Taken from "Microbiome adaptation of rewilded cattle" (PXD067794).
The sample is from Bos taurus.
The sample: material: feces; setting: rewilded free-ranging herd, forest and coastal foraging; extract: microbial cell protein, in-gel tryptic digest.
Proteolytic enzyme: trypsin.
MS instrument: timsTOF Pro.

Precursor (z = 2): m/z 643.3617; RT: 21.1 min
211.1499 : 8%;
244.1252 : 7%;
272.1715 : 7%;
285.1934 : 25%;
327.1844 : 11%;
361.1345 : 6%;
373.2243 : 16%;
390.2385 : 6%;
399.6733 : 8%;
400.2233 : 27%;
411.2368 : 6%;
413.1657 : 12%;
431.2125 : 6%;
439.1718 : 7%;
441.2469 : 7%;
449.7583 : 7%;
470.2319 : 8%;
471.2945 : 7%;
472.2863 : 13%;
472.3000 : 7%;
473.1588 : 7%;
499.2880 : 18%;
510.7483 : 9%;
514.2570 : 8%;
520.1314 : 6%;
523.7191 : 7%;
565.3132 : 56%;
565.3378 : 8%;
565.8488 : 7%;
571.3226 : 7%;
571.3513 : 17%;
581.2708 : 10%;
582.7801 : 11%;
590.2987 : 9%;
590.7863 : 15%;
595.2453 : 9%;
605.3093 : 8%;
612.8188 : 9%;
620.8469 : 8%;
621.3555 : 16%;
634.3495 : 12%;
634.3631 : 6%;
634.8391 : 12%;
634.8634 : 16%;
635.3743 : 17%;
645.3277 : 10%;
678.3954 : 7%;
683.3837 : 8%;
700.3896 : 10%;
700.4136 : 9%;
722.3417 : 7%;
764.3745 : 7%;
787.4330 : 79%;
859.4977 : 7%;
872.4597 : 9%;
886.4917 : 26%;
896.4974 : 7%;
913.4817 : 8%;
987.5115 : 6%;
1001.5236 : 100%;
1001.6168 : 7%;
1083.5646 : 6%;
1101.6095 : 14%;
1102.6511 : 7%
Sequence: [Carbamidomethyl]-VKDVSEVVTPR
Est. probability: 90%
Also possible: none
Mods: carbamidomethylation on the N-terminus
Elemental formula: C55H96N16O19
Explained intensity: 52%
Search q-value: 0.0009
Protein: Complement factor B (CFB, P81187)
Protein positions: 669-679
Taxon: Bos taurus
Measured neutral mass: 1284.709 Da
Residues whose order the peaks leave open: P10-R11
Peak identities: y2 = 272.1715; y3 = 373.2243; y4 = 472.2863; y5 = 571.3513; y6 = 700.3896; y7 = 787.4330; y8 = 886.4917; y9 = 1001.5236; y10 2+ = 565.3132; b2 = 285.1934; b3 = 400.2233; b4 = 499.2880; b8 = 913.4817; y6-NH3 = 683.3837; a4 = 471.2945; precursor-H2O 2+ = 634.3495; precursor-NH3 2+ = 634.8391